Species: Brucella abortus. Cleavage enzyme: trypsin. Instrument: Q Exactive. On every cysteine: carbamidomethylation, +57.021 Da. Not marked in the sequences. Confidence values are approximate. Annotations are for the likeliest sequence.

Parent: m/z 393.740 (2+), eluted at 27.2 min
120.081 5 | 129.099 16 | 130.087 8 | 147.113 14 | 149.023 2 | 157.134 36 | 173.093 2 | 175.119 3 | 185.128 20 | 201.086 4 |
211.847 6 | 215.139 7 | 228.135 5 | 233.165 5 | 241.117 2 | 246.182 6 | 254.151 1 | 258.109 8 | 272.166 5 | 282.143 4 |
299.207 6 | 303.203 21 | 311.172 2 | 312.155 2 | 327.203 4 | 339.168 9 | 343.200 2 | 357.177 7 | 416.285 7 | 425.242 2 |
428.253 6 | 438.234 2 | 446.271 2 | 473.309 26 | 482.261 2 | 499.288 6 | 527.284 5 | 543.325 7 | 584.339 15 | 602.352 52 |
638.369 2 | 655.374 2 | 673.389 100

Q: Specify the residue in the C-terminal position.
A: K (lysine).

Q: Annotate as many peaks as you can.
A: [(147.113, "y1"), (246.182, "y2"), (303.203, "y3"), (416.285, "y4"), (473.309, "y5"), (602.352, "y6"), (673.389, "y7"), (185.128, "b2"), (130.087, "y1-NH3"), (584.339, "y6-H2O"), (655.374, "y7-H2O"), (157.134, "a2"), (173.093, "int(AE-CO)"), (201.086, "int(AE)"), (228.135, "int(GLG)"), (258.109, "int(AEG)"), (327.203, "int(GLGV)"), (357.177, "int(EGLG)")]

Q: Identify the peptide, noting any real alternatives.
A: IAEGLGVK 99%

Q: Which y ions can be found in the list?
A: y1, y2, y3, y4, y5, y6 and y7.

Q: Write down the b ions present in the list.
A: b2.

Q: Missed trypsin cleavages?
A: Missed cleavages: none.

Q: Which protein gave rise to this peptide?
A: D-amino acid dehydrogenase (dadA, Q579E2), residues 210 to 217.